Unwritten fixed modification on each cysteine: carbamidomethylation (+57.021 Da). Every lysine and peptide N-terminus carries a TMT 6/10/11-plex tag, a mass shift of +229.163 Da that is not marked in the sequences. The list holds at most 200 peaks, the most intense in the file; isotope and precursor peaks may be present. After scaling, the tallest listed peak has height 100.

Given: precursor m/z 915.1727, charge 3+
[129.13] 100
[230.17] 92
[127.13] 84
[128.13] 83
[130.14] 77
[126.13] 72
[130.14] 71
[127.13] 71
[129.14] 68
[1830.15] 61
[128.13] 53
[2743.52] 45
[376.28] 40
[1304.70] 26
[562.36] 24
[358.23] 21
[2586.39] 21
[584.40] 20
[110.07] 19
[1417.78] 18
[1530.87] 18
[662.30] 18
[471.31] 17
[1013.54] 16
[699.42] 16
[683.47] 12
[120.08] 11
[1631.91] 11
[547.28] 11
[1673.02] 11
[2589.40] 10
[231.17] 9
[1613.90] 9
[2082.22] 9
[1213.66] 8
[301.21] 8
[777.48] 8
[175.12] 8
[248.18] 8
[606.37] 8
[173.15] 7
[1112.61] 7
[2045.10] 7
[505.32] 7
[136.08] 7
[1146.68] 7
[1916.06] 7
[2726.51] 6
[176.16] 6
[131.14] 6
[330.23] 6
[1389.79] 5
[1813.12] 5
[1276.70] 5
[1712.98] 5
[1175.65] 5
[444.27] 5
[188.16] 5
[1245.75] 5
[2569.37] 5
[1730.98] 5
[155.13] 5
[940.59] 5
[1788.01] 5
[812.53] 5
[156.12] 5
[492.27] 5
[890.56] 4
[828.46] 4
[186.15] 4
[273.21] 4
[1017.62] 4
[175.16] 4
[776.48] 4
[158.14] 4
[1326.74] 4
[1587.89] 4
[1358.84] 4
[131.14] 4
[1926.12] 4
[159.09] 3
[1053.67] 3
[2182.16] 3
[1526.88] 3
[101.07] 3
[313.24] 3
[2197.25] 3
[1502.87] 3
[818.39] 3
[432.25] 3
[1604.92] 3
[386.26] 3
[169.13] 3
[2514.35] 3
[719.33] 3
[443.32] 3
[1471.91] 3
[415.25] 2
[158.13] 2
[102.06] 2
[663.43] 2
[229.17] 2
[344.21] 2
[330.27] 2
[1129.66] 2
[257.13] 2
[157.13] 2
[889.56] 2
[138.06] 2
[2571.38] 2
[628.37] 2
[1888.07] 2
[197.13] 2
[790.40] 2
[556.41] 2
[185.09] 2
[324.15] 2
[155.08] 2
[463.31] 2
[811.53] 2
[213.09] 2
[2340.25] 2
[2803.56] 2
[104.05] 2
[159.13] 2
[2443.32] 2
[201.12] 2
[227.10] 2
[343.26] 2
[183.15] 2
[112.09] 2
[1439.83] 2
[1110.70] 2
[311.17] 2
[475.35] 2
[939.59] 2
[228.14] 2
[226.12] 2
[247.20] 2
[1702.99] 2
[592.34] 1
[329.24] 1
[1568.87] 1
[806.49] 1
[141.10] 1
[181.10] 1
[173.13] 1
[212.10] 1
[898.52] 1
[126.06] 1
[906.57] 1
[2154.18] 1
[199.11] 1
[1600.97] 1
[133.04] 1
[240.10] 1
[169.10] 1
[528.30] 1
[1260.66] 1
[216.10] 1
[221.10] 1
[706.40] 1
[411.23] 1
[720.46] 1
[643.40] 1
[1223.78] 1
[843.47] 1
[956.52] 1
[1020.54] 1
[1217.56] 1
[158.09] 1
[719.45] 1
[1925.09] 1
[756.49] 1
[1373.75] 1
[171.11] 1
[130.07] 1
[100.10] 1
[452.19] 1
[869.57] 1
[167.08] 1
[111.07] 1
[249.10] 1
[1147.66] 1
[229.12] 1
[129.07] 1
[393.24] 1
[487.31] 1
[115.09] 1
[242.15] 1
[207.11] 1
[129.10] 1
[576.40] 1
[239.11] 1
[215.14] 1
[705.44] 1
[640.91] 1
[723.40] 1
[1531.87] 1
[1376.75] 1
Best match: AMDDGVKELLTVGQEHWK [0.99]
Modifications: only the fixed ones; Molecular formula: C114[13C]12H202N27[15N]3O35S; Calculated monoisotopic mass: 2742.4983 Da; Bonds covered: 17 of 17; From protein: Sorting nexin-9 (SNX9, Q9Y5X1); Organism: Homo sapiens; Observed mass: 2742.496 Da; Residues the ladder does not order: none
Fragment ions:
101.07  imm(Q)
102.06  imm(E)
104.05  imm(M)
110.07  imm(H)
111.07  imm(H) isotope
126.13  reporter
127.13  reporter
127.13  reporter
128.13  reporter
128.13  reporter
129.13  reporter
129.14  reporter
130.14  reporter
130.14  reporter
131.14  reporter
131.14  reporter
159.09  imm(W)
230.17  tag ion
231.17  tag ion isotope
273.21  a1
301.21  b1
376.28  y1
432.25  b2
452.19  int(GQEH)
547.28  b3
562.36  y2
643.40  int(GVKE)
662.30  b4
699.42  y3
719.33  b5
790.40  a6
818.39  b6
828.46  y4
956.52  y5
1013.54  y6
1112.61  y7
1147.66  a7
1175.65  b7
1213.66  y8
1276.70  a8
1304.70  b8
1326.74  y9
1389.79  a9
1417.78  b9
1439.83  y10
1502.87  a10
1530.87  b10
1531.87  b10 isotope
1568.87  y11
1613.90  b11-H2O
1631.91  b11
1702.99  a12
1712.98  b12-H2O
1730.98  b12
1788.01  b13
1888.07  a14
1916.06  b14
1926.12  y12
2045.10  b15
2082.22  y14
2154.18  a16
2182.16  b16
2197.25  y15
2443.32  y17
2743.52  precursor

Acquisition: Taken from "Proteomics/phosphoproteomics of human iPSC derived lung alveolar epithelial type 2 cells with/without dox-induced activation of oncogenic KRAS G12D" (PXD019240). Organism: Homo sapiens. Experimental condition: strain: iPSC line with NKX2-1 GFP and SFTPC tdTomato reporters; material: iPSC-derived alveolar epithelial type 2 cells; genotype: doxycycline-inducible KRAS G12D in AAVS1; extract: whole proteome; tmt mix: doxycycline vs vehicle. Digested with trypsin. The experiment used Q Exactive HF-X as its mass spectrometer. Multiply charged fragments may be listed at their singly charged m/z, since the data were charge-deconvoluted.